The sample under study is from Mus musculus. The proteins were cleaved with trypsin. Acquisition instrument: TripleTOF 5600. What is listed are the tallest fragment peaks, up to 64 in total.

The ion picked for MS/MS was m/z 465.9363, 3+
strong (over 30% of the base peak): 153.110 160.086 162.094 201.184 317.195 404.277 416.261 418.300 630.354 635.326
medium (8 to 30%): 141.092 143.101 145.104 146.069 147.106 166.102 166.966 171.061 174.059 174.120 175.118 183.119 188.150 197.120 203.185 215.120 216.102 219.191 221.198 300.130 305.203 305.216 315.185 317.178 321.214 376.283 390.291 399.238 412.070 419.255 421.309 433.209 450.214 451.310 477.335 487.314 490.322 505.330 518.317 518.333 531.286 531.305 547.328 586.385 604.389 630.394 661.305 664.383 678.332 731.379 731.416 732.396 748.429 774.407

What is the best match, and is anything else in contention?
[+304.2054]-VNFTVDQIR
Match confidence: 90%

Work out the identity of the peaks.
175.118 → y1
376.283 → a1
399.238 → y3-17
404.277 → b1
416.261 → y3
490.322 → a2
518.317 → b2
531.286 → y4
630.354 → y5
748.429 → b4-18

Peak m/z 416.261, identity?
The ion y3 gives the peak at m/z 416.261; it corresponds to the last 3 residues (QIR), charge 1+.

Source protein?
Elongation factor 2 (Eef2, P58252), residues 2 to 10.